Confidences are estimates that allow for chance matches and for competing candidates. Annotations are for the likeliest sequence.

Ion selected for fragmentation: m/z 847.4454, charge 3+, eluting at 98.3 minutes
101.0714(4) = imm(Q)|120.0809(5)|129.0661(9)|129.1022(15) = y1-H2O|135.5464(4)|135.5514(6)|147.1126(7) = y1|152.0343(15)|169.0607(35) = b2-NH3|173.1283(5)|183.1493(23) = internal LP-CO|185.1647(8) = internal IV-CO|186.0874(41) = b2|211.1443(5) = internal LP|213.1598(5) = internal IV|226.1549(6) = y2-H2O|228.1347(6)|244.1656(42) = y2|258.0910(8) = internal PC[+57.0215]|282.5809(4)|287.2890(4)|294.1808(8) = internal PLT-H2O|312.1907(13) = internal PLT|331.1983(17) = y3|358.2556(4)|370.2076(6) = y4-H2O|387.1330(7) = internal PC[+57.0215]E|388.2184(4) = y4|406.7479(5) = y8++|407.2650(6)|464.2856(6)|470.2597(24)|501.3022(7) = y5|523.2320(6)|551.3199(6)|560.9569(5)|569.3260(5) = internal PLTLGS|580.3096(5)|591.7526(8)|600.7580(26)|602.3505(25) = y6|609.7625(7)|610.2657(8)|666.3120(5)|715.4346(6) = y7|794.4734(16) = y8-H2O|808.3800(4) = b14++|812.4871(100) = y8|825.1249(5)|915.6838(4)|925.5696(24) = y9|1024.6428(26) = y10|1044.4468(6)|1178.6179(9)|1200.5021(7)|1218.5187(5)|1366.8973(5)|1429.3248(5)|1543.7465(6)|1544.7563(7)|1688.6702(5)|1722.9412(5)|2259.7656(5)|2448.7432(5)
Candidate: GQPC[+57.0215]EWRSIDSSIVLPLTLGSPK
Reliability: high
Modifications: carbamidomethylation on C4; Calculated monoisotopic mass: 2539.3105 Da; Precursor mass error: +1.5 ppm; Bonds covered: 11 of 22; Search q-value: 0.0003; Order taken from the database: G1-Q2, P3-I13

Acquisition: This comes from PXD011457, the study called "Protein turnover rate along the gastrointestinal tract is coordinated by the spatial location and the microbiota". organism=Mus musculus. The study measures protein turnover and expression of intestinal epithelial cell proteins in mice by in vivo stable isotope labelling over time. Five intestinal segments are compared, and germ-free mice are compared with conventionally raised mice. Experimental condition: fraction: SAX fraction pH 3. Protease for the digest: trypsin. The technique used to fragment the peptides was HCD.